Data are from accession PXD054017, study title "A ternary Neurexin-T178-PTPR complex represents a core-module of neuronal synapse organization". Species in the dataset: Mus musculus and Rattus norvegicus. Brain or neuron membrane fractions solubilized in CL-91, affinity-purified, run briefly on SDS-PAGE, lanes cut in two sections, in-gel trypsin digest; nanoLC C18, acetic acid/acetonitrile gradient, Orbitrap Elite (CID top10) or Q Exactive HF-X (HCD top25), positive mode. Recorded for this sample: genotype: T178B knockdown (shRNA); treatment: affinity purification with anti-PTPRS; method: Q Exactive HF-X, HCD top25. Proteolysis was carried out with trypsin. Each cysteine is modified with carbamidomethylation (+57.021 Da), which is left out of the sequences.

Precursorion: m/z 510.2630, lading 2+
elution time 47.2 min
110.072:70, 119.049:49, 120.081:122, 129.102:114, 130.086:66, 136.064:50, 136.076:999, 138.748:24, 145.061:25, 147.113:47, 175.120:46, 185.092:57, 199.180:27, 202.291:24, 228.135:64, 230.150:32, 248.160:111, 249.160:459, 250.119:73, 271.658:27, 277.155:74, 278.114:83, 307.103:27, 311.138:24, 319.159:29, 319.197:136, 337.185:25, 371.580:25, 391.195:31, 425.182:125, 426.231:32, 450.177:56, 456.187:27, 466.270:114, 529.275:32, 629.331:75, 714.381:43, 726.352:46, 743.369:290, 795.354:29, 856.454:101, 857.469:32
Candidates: {"YLNYFATK": "99%"}
PTMs: none
Precursor error: -0.9 ppm
Bonds covered: 7 of 7
Ions assigned:
110.072:70 "none", 119.049:49 "none", 120.081:122 "imm(F)", 129.102:114 "y1-H2O", 130.086:66 "y1-NH3", 136.064:50 "none", 136.076:999 "imm(Y)", 138.748:24 "none", 145.061:25 "none", 147.113:47 "y1", 175.120:46 "none", 185.092:57 "none", 199.180:27 "none", 202.291:24 "none", 228.135:64 "int(LN)", 230.150:32 "y2-H2O", 248.160:111 "y2", 249.160:459 "a2", 250.119:73 "int(NY-CO)", 271.658:27 "none", 277.155:74 "b2", 278.114:83 "int(NY)", 307.103:27 "none", 311.138:24 "int(YF)", 319.159:29 "none", 319.197:136 "y3", 337.185:25 "none", 371.580:25 "none", 391.195:31 "b3", 425.182:125 "int(NYF)", 426.231:32 "none", 450.177:56 "none", 456.187:27 "none", 466.270:114 "y4", 529.275:32 "none", 629.331:75 "y5", 714.381:43 "none", 726.352:46 "y6-NH3", 743.369:290 "y6", 795.354:29 "none", 856.454:101 "y7", 857.469:32 "none"